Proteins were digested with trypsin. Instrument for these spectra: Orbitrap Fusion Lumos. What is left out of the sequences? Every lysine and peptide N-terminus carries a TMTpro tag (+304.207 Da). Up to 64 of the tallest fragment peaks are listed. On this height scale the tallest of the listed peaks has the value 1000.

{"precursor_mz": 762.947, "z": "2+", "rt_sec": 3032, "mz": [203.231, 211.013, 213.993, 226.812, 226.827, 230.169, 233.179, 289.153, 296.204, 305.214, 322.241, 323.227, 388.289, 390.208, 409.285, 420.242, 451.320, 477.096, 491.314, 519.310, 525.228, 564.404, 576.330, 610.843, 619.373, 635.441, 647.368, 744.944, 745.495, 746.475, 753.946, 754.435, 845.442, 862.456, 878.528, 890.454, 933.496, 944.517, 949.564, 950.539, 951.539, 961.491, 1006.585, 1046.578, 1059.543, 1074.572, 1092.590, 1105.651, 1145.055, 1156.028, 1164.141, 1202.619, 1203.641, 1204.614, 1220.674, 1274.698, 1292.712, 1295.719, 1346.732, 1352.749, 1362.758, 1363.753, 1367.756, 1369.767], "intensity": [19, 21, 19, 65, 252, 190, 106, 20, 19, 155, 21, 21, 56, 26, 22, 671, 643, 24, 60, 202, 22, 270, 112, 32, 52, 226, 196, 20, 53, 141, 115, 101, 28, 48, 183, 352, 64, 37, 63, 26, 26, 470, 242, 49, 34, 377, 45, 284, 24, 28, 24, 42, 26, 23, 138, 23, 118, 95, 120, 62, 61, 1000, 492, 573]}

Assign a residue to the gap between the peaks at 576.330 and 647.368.
The difference is 71.038, which corresponds to alanine (A), residue mass 71.037.

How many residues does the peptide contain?
It contains 9 residues.

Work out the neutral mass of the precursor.
M = (m/z − 1.00728) × 2 = 1523.879 Da.

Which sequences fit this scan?
1. DVGADQALK | high, 99%

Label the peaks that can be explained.
tag ion 305.214
b1 420.242
y1 451.320
a2 491.314
b2 519.310
y2 564.404
b3 576.330
a4 619.373
y3 635.441
b4 647.368
y4-NH3 746.475
prec-H2O^2 753.946
prec-NH3^2 754.435
a6 862.456
y5 878.528
b6 890.454
a7 933.496
y6 949.564
b7 961.491
y7 1006.585
a8 1046.578
b8 1074.572
y8 1105.651